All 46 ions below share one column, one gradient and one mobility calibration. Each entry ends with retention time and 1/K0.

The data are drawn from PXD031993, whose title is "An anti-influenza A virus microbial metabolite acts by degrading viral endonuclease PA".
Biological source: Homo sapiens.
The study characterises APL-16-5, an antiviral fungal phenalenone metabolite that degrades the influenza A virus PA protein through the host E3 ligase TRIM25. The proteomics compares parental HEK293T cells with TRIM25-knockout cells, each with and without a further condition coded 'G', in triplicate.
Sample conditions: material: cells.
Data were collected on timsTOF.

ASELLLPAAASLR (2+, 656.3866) RT 62.7 min; 1/K0 = 0.972
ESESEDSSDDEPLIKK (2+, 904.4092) RT 16.3 min; 1/K0 = 1.107
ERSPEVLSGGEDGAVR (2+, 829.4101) RT 20.5 min; 1/K0 = 1.031
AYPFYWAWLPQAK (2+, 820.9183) RT 85.6 min; 1/K0 = 1.070
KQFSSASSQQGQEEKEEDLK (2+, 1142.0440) RT 8.6 min; 1/K0 = 1.213
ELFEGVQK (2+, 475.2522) RT 29.1 min; 1/K0 = 0.815
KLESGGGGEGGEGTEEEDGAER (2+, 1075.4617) RT 7.8 min; 1/K0 = 1.142
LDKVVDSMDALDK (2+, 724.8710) RT 36.2 min; 1/K0 = 1.022
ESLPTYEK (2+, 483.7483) RT 29.1 min; 1/K0 = 0.847
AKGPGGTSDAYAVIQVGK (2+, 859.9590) RT 33.8 min; 1/K0 = 1.085
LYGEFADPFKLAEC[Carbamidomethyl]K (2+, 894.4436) RT 65.6 min; 1/K0 = 1.137
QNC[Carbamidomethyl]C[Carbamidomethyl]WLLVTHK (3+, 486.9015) RT 40.7 min; 1/K0 = 0.768
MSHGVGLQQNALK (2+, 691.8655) RT 19.2 min; 1/K0 = 0.982
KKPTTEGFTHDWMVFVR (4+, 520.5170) RT 52.8 min; 1/K0 = 0.880
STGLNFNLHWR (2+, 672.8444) RT 54.6 min; 1/K0 = 1.009
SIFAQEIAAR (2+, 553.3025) RT 42.5 min; 1/K0 = 0.880
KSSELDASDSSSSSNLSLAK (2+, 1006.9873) RT 23.3 min; 1/K0 = 1.179
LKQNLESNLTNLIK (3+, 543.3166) RT 52.3 min; 1/K0 = 0.790
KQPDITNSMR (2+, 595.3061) RT 12.6 min; 1/K0 = 0.905
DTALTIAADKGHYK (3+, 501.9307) RT 21.9 min; 1/K0 = 0.796
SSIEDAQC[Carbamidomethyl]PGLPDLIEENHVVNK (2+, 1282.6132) RT 57.2 min; 1/K0 = 1.328
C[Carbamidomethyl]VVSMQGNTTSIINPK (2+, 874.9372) RT 43.5 min; 1/K0 = 1.104
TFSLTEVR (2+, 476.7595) RT 40.3 min; 1/K0 = 0.836
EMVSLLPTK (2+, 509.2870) RT 48.4 min; 1/K0 = 0.853
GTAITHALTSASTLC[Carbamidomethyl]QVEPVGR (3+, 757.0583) RT 50.5 min; 1/K0 = 0.950
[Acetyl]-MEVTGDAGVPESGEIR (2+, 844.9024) RT 53.4 min; 1/K0 = 1.125
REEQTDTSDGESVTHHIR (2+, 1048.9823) RT 8.1 min; 1/K0 = 1.151
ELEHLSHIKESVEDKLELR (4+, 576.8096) RT 43.1 min; 1/K0 = 0.875
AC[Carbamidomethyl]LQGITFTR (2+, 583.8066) RT 42.8 min; 1/K0 = 0.915
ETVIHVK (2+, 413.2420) RT 11.2 min; 1/K0 = 0.789
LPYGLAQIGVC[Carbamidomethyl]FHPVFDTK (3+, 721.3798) RT 79.0 min; 1/K0 = 0.961
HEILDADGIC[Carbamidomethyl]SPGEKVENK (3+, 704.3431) RT 30.0 min; 1/K0 = 0.887
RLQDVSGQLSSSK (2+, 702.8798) RT 15.8 min; 1/K0 = 1.002
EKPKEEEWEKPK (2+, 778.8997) RT 7.5 min; 1/K0 = 1.051
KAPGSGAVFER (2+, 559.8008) RT 13.3 min; 1/K0 = 0.893
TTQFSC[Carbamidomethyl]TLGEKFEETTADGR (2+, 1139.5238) RT 44.7 min; 1/K0 = 1.237
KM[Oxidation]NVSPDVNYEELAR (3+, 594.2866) RT 33.2 min; 1/K0 = 0.819
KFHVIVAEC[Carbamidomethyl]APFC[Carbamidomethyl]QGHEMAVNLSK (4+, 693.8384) RT 49.5 min; 1/K0 = 0.962
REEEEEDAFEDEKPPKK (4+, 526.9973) RT 11.5 min; 1/K0 = 0.813
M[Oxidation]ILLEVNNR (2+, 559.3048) RT 37.0 min; 1/K0 = 0.907
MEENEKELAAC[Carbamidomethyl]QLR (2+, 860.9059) RT 23.8 min; 1/K0 = 1.087
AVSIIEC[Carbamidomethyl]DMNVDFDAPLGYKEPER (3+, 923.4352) RT 70.7 min; 1/K0 = 1.020
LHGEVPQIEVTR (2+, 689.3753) RT 31.2 min; 1/K0 = 0.985
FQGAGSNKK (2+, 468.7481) RT 4.3 min; 1/K0 = 0.810
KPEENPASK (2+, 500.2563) RT 5.9 min; 1/K0 = 0.802
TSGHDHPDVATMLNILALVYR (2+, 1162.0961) RT 86.9 min; 1/K0 = 1.280